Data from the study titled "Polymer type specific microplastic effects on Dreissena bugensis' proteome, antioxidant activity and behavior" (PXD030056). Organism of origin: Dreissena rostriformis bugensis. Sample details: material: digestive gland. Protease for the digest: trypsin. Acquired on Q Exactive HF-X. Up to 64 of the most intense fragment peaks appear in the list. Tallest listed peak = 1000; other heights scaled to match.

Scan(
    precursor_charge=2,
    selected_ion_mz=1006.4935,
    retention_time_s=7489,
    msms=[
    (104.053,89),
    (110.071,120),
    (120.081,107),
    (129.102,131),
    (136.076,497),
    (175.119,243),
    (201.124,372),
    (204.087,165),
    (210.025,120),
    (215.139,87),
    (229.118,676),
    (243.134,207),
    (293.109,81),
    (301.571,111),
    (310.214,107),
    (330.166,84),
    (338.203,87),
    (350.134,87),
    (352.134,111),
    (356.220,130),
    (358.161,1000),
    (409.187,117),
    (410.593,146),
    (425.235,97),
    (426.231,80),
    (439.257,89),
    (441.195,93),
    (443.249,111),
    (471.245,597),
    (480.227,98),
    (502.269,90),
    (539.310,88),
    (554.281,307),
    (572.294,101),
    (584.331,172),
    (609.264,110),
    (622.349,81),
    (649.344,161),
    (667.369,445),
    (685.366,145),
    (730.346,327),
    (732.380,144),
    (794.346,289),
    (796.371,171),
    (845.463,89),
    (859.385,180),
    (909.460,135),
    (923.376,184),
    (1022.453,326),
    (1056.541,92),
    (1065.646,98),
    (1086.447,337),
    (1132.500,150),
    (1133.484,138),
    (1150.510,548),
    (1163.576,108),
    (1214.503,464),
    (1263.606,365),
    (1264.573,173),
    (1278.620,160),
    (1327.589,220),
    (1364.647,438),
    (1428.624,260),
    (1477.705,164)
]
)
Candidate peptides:
1. DIELLTIQYEGQEASM(ox)R | 0.90
Elemental formula: C85H138N22O32S | Calculated mass: 2010.9568 Da | Precursor error: +7.8 ppm | Matched intensity: 66% | Cleavages seen: 13 of 16 | Measured neutral mass: 2010.972 Da
Annotated peaks: 104.053 [Imm-M] | 136.076 [Imm-Y] | 175.119 [y1+] | 201.124 [a2+] | 215.139 [int(LT)] | 229.118 [b2+] | 243.134 [int(IE)] | 330.166 [a3+] | 350.134 [int(YEG)] | 356.220 [int(IEL)] | 358.161 [b3+] | 409.187 [y3+] | 443.249 [a4+] | 471.245 [b4+] | 480.227 [y4+] | 584.331 [b5+] | 609.264 [y5+] | 667.369 [b6-H2O+] | 685.366 [b6+] | 730.346 [y7-CH4SO+] | 794.346 [y7+] | 859.385 [y8-CH4SO+] | 923.376 [y8+] | 1022.453 [y9-CH4SO+] | 1086.447 [y9+] | 1150.510 [y10-CH4SO+] | 1214.503 [y10+] | 1327.589 [y11+] | 1364.647 [y12-CH4SO+] | 1428.624 [y12+]